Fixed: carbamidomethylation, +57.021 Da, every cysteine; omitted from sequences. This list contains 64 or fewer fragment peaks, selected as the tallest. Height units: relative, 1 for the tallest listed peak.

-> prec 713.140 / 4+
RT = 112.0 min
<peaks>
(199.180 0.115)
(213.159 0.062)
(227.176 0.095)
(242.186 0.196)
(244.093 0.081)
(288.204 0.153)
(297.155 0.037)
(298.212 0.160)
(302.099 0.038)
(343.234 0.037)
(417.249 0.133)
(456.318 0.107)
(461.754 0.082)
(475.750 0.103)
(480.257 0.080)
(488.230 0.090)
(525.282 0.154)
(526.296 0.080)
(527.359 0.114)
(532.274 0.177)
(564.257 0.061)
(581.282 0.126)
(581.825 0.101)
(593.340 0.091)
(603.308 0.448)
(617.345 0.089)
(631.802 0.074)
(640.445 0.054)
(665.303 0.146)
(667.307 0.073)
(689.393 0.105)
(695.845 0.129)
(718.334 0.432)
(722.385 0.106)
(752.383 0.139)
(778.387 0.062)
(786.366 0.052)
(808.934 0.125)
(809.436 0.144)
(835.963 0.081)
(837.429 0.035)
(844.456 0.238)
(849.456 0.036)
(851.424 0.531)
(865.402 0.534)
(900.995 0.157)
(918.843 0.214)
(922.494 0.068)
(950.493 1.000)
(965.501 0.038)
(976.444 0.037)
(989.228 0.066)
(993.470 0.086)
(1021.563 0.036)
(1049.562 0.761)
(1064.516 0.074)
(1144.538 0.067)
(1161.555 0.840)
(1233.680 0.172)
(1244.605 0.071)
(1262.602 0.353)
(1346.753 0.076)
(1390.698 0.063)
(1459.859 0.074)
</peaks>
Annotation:
- y2 +LR, 288.20
- y3 +E, 417.25
- y4 +D, 532.27
- y5 +A, 603.31
- y6 +D, 718.33
- y7 +F, 865.40
- y8 +Q, 993.47
- y9 +A, 1064.52
- y10 +P, 1161.56
- y10²⁺, 581.28
- y11 +T, 1262.60
- y11²⁺, 631.80
- y12 +K, 1390.70
- y12²⁺, 695.85
- y13²⁺ +L, 752.38
- y14²⁺ +L, 808.93
- y15²⁺ +A, 844.46
- y16²⁺ +L, 901.00
- b5, 480.26
- b6 +L, 593.34
- b7 +E, 722.39
- b8 +E, 851.42
- b9 +V, 950.49
- b9²⁺, 475.75
- b10 +V, 1049.56
- b10²⁺, 525.28
- b11²⁺ +L, 581.83
- b12 +A, 1233.68
- b12²⁺, 617.35
- b13 +L, 1346.75
- b14 +L, 1459.86
- y8-NH3, 976.44
- y8-H2O²⁺, 488.23
- y10-NH3, 1144.54
- y11-H2O, 1244.61
- a9, 922.49
- a10, 1021.56
- LL-CO internal, 199.18
- VL internal, 213.16
- LL internal, 227.18
- LK internal, 242.19
- PAQ internal, 297.16
- LAL internal, 298.21
- DAD internal, 302.10
- LKT internal, 343.23
- LLKT internal, 456.32
- y14²⁺ iso1, 809.44
Candidate peptides:
1) ALTGHLEEVVLALLKTPAQFDADELR - 99%
Chemical formula: C128H209N33O40
Cleavages seen: 20 of 25
Protein: Annexin A1 (ANXA1, P04083)
Protein's organism: Homo sapiens

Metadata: The sample is from Homo sapiens. Sample conditions: material: lung tissue; clinical group: lung adenocarcinoma tumor; method: nanoLC-MS/MS, Q Exactive Plus, data-dependent, label-free. Proteins were digested with trypsin. Fragmentation used: HCD.